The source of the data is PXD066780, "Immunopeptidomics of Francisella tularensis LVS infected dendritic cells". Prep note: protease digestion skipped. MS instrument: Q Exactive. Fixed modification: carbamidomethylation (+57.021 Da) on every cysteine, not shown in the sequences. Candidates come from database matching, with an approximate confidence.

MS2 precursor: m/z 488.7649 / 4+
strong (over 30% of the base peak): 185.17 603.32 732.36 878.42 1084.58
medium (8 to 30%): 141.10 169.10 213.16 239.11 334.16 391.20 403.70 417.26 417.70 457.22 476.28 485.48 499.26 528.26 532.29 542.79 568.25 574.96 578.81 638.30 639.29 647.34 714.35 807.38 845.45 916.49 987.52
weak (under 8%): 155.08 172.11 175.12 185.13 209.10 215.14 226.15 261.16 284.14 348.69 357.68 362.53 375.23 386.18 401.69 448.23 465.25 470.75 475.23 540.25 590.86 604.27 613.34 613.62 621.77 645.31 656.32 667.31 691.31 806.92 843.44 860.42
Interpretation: LVQAFTHAPAALEADRGGK (secure)
PTMs: none
Precursor error: +1.5 ppm
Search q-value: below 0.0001
Protein match: Activator of 90 kDa heat shock protein ATPase homolog 1 (Ahsa1, Q8BK64)
Residues: 231-249
Neutral mass: 1951.030 Da
Residues whose order the peaks leave open: L1-V2, Q3-F5, T6-A8, G17-K19
Explained peaks: 732.36 (y7); 185.17 (a2); 603.32 (y6); 1084.58 (y11); 845.45 (y8); 916.49 (y9); 987.52 (y10); 714.35 (y7-H2O); 532.29 (y5); 542.79 (y11^2+); 169.10 (AP internal); 457.22 (AFTH internal); 417.26 (y4); 239.11 (TH internal); 213.16 (b2); 141.10 (AP-CO internal); 386.18 (FTH internal); 209.10 (HA internal); 465.25 (y14^3+); 357.68 (y7-H2O^2+); 185.13 (AL internal); 261.16 (y3)